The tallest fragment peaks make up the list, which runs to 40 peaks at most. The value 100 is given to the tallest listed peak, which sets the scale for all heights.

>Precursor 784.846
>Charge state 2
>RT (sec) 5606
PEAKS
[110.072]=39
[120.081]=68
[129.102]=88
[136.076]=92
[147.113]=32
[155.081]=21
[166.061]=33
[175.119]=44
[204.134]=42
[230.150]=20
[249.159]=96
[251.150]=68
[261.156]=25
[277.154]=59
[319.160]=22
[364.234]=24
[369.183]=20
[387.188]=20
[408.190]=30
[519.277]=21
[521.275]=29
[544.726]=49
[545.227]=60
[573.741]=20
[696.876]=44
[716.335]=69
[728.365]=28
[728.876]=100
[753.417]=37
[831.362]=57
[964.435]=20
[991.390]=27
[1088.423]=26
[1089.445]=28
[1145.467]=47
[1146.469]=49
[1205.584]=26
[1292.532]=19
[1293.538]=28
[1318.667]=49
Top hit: LYFGPC[+57.0215]N[+0.9840]SYQYR - confident
PTMs: carbamidomethylation on C6 and deamidation on N7 | Theoretical neutral mass: 1567.6766 Da | Explained intensity: 46% | Protein: Dimethylaniline monooxygenase [N-oxide-forming] 2 (Fmo2, Q8K2I3) | Neutral mass: 1567.677 Da
Ion assignments: {"120.081": "imm. F", "136.076": "imm. Y", "175.119": "y1+", "249.159": "a2+", "277.154": "b2+", "544.726": "y8++", "545.227": "y8++ isotope", "716.335": "y5+", "831.362": "y6+", "991.390": "y7+", "1145.467": "y9+", "1146.469": "y9+ isotope", "1292.532": "y10+", "1293.538": "y10+ isotope"}

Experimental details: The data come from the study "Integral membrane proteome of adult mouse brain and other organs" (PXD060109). This sample is of Mus musculus origin. Experimental condition: genotype: wild type; material: lung; extract: integral membrane fraction (carbonate-extracted); time: adult. Protease for the digest: trypsin.